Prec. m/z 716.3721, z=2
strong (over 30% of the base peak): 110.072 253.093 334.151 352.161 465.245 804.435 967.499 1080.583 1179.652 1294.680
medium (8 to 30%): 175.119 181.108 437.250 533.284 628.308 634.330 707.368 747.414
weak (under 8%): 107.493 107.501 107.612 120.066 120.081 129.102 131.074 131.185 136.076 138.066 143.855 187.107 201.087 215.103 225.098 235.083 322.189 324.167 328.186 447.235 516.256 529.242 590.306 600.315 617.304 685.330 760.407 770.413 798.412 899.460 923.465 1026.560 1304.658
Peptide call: HDVLYGITPNFR (confidence 0.99)
Modified residues: none
Protein: Lipoprotein (Pden_0431, A1AZ51)
Order not shown by the fragments: P9-N10
Assigned peaks: Imm-H 110.072; Imm-F 120.081; Imm-Y 136.076; y(1) 175.119; internal DV-CO 187.107; internal DV 215.103; a(2) 225.098; b(2)-H2O 235.083; b(2) 253.093; y(2) 322.189; a(3) 324.167; internal DVL 328.186; b(3)-H2O 334.151; b(3) 352.161; a(4) 437.250; b(4)-H2O 447.235; b(4) 465.245; y(4)-NH3 516.256; y(4) 533.284; a(5) 600.315; y(5)-NH3 617.304; b(5) 628.308; y(5) 634.330; b(6) 685.330; precursor-H2O++ 707.368; y(6) 747.414; b(7) 798.412; y(7) 804.435; b(8) 899.460; y(8) 967.499; y(9) 1080.583; y(10) 1179.652; y(11) 1294.680

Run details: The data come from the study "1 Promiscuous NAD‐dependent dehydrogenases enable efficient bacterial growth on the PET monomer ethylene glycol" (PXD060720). The sample was sourced from Paracoccus denitrificans SD1. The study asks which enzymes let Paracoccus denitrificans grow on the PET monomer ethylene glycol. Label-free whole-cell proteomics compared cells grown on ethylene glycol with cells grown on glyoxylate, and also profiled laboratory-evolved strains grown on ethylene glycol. Sample details: material: cells. Proteolysis was carried out with trypsin. Acquisition: HCD on Orbitrap Exploris 480.